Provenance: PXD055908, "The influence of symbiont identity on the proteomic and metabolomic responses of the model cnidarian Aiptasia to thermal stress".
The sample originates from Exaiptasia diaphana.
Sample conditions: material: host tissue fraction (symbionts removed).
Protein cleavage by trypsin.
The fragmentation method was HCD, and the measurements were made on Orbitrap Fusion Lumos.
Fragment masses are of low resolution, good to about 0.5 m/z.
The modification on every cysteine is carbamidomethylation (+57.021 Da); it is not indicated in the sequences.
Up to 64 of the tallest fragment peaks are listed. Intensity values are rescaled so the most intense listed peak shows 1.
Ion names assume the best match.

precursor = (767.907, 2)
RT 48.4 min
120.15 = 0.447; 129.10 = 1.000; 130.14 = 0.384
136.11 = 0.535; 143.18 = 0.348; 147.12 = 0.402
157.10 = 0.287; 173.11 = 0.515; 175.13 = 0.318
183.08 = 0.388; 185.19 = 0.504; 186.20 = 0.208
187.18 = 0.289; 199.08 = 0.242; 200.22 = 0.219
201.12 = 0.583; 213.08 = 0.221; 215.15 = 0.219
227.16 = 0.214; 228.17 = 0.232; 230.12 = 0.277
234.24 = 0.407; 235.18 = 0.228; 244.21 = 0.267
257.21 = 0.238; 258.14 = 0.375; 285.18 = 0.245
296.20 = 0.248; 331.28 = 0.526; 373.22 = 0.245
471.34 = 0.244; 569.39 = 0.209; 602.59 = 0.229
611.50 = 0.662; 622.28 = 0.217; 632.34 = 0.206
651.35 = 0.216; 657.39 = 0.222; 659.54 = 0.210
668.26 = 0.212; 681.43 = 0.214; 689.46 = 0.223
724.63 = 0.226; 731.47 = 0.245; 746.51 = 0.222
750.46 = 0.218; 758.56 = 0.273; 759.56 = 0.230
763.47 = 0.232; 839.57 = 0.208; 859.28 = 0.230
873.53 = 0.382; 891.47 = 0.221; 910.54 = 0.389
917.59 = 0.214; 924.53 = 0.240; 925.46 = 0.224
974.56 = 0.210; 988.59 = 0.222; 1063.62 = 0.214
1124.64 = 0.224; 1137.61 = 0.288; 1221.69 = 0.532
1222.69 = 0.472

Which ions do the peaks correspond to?
- y1 +K, 147.12
- y2 +S, 234.24
- y3 +P, 331.28
- y5 +YQ, 622.28
- y8 +NST, 924.53
- y10 +SL, 1124.64
- y11 +P, 1221.69
- b2 +IS, 201.12
- y1-18, 129.10
- b3-18, 296.20
- a2, 173.11
- b6 or y11(2+), 611.50
- Imm-Y, 136.11
- y11 13C, 1222.69

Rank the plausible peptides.
  ISIPSLNSTYQPSK [0.99]